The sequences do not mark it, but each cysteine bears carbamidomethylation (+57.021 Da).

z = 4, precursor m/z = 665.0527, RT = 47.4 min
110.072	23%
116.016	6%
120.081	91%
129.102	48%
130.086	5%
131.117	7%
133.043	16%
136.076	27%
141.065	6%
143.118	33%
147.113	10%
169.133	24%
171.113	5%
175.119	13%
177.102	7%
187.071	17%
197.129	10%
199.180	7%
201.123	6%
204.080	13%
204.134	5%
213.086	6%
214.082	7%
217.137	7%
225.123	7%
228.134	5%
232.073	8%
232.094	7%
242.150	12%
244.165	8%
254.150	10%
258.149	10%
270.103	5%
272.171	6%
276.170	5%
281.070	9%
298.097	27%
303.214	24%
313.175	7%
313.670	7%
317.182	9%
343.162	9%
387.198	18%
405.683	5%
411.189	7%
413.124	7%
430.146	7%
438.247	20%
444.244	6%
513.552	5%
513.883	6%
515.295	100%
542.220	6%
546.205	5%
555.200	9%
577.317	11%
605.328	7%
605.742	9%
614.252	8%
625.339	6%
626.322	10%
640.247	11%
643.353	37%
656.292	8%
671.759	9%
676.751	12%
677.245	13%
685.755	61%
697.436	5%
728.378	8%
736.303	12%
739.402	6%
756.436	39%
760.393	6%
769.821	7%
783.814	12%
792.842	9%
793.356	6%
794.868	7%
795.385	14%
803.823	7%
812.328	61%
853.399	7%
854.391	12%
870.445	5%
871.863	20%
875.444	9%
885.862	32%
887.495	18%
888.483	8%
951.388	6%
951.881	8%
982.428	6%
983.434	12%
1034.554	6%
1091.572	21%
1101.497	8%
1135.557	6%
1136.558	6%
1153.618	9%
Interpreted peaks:
| m/z | ion |
|---|---|
| 515.295 | y4+ |
| 120.081 | immonium F |
| 685.755 | b12++ |
| 812.328 | b8+ |
| 129.102 | y1-H2O+ |
| 756.436 | y6+ |
| 643.353 | y5+ |
| 885.862 | b16++ |
| 298.097 | b2+ |
| 303.214 | y2+ |
| 169.133 | int PV-CO |
| 110.072 | immonium H |
| 1091.572 | y9+ |
| 187.071 | int DA |
| 133.043 | a1+ |
| 783.814 | b14++ |
| 676.751 | b12-H2O++ |
| 242.150 | int LQ |
| 258.149 | y4++ |
| 254.150 | int PVG |
| 147.113 | y1+ |
| 626.322 | y5-NH3+ |
| 197.129 | int PV |
| 555.200 | b5+ |
| 605.742 | b11++ |
| 413.124 | b3+ |
| 313.670 | y5-NH3++ |
| 313.175 | y5-H2O++ |
| 951.388 | b17++ |
| 739.402 | y6-NH3+ |
| 213.086 | int PD |
| 1034.554 | y8+ |
| 625.339 | y5-H2O+ |
| 444.244 | y7++ |
| 130.086 | y1-NH3+ |
| 870.445 | y7-NH3+ |
| 270.103 | a2+ |
| 546.205 | b10-H2O++ |
Best hit: CHDAATGVHCTCPVGFMLQPDRK
Estimated confidence: 0.99
PTMs: only the fixed ones
Calculated monoisotopic mass: 2656.1767 Da
Precursor error: +1.9 ppm
Share of listed intensity explained: 58%
Bond coverage: 14 of 22
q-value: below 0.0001
Protein match: Signal peptide, CUB and EGF-like domain-containing protein 3 (SCUBE3, Q8IX30)
Position in protein: 251-273
Organism: Homo sapiens
Precursor neutral mass: 2656.182 Da
Residues the ladder does not order: C1-H2, T6-V8, H9-T11, P13-V14, P20-D21

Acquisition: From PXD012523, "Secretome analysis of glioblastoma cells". Sample species: Homo sapiens. Conditions of this sample: strain: LN308 glioblastoma cell line; material: conditioned medium (secretome); medium: serum-free DMEM; extract: ethanol-precipitated proteins, tryptic digest. Enzyme: trypsin. Spectra from Q Exactive, fragmentation method HCD.